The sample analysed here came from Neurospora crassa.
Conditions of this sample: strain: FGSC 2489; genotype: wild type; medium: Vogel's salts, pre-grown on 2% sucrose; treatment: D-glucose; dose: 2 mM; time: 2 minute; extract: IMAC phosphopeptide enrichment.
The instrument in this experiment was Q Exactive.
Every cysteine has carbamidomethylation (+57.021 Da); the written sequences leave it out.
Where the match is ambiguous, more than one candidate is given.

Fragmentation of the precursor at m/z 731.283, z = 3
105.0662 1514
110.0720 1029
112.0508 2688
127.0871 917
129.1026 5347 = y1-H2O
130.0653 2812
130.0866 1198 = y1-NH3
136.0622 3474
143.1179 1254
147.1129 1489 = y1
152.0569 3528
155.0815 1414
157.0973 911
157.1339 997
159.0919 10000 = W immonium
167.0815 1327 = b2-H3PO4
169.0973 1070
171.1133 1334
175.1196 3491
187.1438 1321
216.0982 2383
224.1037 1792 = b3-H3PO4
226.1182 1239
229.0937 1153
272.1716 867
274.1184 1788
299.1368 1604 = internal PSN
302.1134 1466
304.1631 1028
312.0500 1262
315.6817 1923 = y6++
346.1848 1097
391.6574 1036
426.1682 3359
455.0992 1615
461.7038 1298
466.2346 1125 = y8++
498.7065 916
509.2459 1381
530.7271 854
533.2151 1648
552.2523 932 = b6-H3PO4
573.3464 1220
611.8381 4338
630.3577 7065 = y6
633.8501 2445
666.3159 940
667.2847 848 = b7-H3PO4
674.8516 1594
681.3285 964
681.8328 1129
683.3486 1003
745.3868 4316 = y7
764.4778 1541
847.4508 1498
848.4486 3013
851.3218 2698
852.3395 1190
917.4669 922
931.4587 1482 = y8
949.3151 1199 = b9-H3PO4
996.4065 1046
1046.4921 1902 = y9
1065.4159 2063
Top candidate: S(ph)PGRGDDS(ph)DVDWDGPSNKK - 0.99
PTMs: phosphorylation on S1 and phosphorylation on S8
Chemical formula: C83H128N26O40P2
Calculated mass: 2190.8256 Da
Share of listed intensity explained: 35%
Bonds covered: 5 of 18
Order taken from the database: S1-V10, G14-K18